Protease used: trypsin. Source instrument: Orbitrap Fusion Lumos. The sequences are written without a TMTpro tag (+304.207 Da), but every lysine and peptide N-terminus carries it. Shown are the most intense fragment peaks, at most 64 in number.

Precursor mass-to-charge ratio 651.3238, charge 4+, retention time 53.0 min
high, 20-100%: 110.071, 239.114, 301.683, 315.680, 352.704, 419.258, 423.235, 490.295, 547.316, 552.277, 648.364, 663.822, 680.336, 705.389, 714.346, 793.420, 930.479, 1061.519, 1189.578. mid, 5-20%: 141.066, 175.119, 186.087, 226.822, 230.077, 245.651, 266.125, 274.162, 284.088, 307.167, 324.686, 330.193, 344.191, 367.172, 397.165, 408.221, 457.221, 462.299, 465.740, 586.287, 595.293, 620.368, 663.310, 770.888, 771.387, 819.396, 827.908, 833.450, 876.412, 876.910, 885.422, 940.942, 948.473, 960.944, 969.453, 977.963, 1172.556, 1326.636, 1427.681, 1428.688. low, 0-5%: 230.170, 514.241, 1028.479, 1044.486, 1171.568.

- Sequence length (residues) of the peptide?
  20 amino acid residues.

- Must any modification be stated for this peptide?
  None.

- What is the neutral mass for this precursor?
  The neutral mass is 2601.266 Da, from (m/z − 1.00728) × 4.

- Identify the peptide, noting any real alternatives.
  NAGTGQDNLTHQMHLQETFR [0.99]

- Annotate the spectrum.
  547.316: b3, 419.258: b1, 680.336: y5, 793.420: y6, 930.479: y7, 1061.519: y8, 490.295: b2, 648.364: b4, 663.822: y10²⁺, 1189.578: y9, 110.071: imm(H), 714.346: y11²⁺, 552.277: y4, 705.389: b5, 423.235: y3, 239.114: internal TH, 771.387: b12²⁺, 885.422: y14²⁺, 465.740: y7²⁺, 827.908: y13²⁺, 1326.636: y10, 620.368: a4, 266.125: internal HQ, 948.473: b7, 876.910: y14-NH3²⁺, 367.172: internal THQ, 586.287: y9-H2O²⁺, 770.888: y12²⁺, 462.299: a2, 175.119: y1, 186.087: internal GQ, 1172.556: y9-NH3, 595.293: y9²⁺, 969.453: y16-NH3²⁺, 663.310: y5-NH3, 977.963: y16²⁺, 940.942: y15-NH3²⁺, 1428.688: y11 iso1, 819.396: y13-NH3²⁺, 230.077: internal DN, 1427.681: y11, 397.165: internal HQM, 833.450: b6, 876.412: y14-H2O²⁺, 1028.479: y17²⁺, 1171.568: y9-H2O

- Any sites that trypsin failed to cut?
  The peptide contains none.